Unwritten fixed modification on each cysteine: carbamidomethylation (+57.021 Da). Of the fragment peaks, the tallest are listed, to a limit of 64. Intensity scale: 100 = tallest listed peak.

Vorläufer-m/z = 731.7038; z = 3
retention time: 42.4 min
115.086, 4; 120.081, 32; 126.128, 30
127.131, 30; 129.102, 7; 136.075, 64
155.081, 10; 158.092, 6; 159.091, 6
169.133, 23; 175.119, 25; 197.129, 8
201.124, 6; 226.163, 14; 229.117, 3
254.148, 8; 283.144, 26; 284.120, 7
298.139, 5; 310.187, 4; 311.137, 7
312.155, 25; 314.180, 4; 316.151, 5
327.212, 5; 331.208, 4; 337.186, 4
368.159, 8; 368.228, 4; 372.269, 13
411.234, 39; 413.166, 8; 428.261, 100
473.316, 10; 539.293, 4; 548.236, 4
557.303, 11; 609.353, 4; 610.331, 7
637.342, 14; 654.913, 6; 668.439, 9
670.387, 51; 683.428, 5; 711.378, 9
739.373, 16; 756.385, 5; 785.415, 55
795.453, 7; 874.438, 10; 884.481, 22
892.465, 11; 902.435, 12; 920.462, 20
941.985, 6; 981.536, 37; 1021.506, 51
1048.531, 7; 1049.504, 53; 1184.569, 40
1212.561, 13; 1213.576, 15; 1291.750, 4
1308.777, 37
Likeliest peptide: FYGLRPGEEYPVDLEPGVR [0.99]
PTMs: none
Chemical formula: C101H149N25O30
Monoisotopic mass: 2192.0902 Da
Error: -0.3 ppm
Bonds covered: 13 of 18
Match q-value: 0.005
Protein match: Pyruvate carboxylase (KCV87_26065, A0AA45R2K7)
Residues: 987-1005
Taxon: Actinosynnema pretiosum
Peptide ends: one end was not made by the enzyme
Order not fixed by the main ion series: F1-Y2, L4-R5, P6-E8, G17-V18
Fragment annotation:
115.086, 4 ?; 120.081, 32 F immonium; 126.128, 30 ?
127.131, 30 ?; 129.102, 7 ?; 136.075, 64 Y immonium
155.081, 10 internal-PG; 158.092, 6 y1-NH3; 159.091, 6 ?
169.133, 23 internal-PV-CO; 175.119, 25 y1; 197.129, 8 internal-PV
201.124, 6 internal-DL-CO; 226.163, 14 ?; 229.117, 3 internal-DL
254.148, 8 internal-PGV; 283.144, 26 a2; 284.120, 7 ?
298.139, 5 ?; 310.187, 4 ?; 311.137, 7 b2
312.155, 25 internal-PVD; 314.180, 4 y3-NH3; 316.151, 5 ?
327.212, 5 internal-GLR; 331.208, 4 y3; 337.186, 4 ?
368.159, 8 b3; 368.228, 4 ?; 372.269, 13 ?
411.234, 39 y4-NH3; 413.166, 8 internal-PGEE; 428.261, 100 y4
473.316, 10 ?; 539.293, 4 y5-H2O; 548.236, 4 ?
557.303, 11 y5; 609.353, 4 a5; 610.331, 7 ?
637.342, 14 b5; 654.913, 6 ?; 668.439, 9 ?
670.387, 51 y6; 683.428, 5 ?; 711.378, 9 ?
739.373, 16 ?; 756.385, 5 ?; 785.415, 55 y7
795.453, 7 ?; 874.438, 10 ?; 884.481, 22 y8
892.465, 11 a8; 902.435, 12 ?; 920.462, 20 b8
941.985, 6 y17++; 981.536, 37 y9; 1021.506, 51 a9
1048.531, 7 ?; 1049.504, 53 b9; 1184.569, 40 a10
1212.561, 13 b10; 1213.576, 15 ?; 1291.750, 4 ?
1308.777, 37 ?

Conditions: This one is from Actinosynnema pretiosum. Experimental condition: strain: ATCC 31280; material: mycelium cell lysate; genotype: wild type; extract: photoaffinity probe pull-down, streptavidin enrichment; tmt mix: dead-YNE control probe (126) and QG-YNE AP-3 probe (127). Enzyme used for proteolysis: trypsin. Which instrument and fragmentation? Orbitrap Fusion Lumos and HCD.